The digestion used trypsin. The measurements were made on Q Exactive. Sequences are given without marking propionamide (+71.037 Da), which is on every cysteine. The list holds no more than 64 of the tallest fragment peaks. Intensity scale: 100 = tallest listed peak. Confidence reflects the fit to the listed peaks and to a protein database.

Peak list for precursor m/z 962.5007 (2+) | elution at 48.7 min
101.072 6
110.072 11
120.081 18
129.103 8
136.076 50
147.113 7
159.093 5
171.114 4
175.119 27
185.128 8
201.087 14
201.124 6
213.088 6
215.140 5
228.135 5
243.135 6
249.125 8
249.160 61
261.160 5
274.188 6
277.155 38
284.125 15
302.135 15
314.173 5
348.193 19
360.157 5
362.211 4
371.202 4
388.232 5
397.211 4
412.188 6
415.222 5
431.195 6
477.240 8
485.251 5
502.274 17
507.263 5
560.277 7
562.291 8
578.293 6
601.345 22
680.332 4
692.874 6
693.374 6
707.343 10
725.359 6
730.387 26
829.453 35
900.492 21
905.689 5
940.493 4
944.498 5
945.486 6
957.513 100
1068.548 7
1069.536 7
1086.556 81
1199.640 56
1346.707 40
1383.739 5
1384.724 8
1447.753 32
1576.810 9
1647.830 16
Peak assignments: 175.119 -> y1 +R | 274.188 -> y2 +V | 388.232 -> y3 +N | 502.274 -> y4 +N | 601.345 -> y5 +V | 730.387 -> y6 +E | 829.453 -> y7 +V | 900.492 -> y8 +A | 957.513 -> y9 +G | 1086.556 -> y10 +E | 1199.640 -> y11 +L | 1346.707 -> y12 +F | 1447.753 -> y13 +T | 1576.810 -> y14 +E | 1647.830 -> y15 +A | 277.155 -> b2 +YI | 348.193 -> b3 +A | 477.240 -> b4 +E | 725.359 -> b6 +TF | 371.202 -> y3-NH3 | 485.251 -> y4-NH3 | 940.493 -> y9-NH3 | 1068.548 -> y10-H2O | 1069.536 -> y10-NH3 | 560.277 -> b5-H2O | 707.343 -> b6-H2O | 249.160 -> a2 | 171.114 -> int. AV | 185.128 -> int. IA | 201.087 -> int. AE | 215.140 -> int. LE-CO | 228.135 -> int. GAV | 243.135 -> int. LE | 249.125 -> int. TF | 261.160 -> int. FL | 284.125 -> int. AET-H2O | 302.135 -> int. AET | 314.173 -> int. IAE | 362.211 -> int. TFL | 415.222 -> int. IAET | 120.081 -> immonium F | 136.076 -> immonium Y
Interpretation: YIAETFLEGAVEVNNVR
Match confidence: 99%
Next best: none
PTMs: none
Molecular formula: C86H134N22O28
Calculated monoisotopic mass: 1922.9738 Da
Error: +6.8 ppm
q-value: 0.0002
Neutral mass: 1922.987 Da